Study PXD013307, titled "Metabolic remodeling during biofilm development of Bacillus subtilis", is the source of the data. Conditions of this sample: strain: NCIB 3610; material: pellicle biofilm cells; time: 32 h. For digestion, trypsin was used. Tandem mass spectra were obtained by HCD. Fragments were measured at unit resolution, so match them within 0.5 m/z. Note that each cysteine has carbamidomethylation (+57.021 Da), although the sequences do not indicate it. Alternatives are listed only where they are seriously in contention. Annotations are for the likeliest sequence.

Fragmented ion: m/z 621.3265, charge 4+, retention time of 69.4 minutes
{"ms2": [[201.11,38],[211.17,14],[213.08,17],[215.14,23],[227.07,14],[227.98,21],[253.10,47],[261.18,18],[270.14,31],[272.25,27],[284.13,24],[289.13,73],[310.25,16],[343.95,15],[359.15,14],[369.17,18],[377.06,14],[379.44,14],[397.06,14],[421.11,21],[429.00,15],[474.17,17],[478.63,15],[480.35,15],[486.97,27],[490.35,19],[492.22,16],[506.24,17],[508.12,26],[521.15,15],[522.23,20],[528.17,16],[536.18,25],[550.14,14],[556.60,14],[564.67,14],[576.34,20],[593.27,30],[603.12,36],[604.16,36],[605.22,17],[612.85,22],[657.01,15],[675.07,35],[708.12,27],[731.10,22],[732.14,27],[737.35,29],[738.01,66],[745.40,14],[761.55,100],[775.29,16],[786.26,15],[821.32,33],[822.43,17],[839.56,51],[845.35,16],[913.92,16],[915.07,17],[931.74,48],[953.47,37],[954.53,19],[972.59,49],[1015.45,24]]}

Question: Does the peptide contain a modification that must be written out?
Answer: No, none to report.

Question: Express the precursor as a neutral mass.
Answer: The calculation (m/z − 1.00728) × 4 returns 2481.277 Da.

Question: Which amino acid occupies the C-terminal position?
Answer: Lysine (K).

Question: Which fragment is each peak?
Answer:
mz,ion
550.14,y5
708.12,y7 +TG
821.32,y8 +L
657.01,y12++
839.56,y15++ +LHD
931.74,y17++ +AI
738.01,y20+++ +GYE
761.55,y21+++ +A
201.11,b2 +SL
272.25,b3 +A
492.22,b5 +GY
474.17,b5-H2O
822.43,y8 isotope

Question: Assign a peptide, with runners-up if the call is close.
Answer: SLAGYEAILHDIQHLLTGNMSAK (almost certain)

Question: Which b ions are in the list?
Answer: b2, b3 and b5.

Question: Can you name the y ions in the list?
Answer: y5, y7, y8, y12, y15, y17, y20 and y21.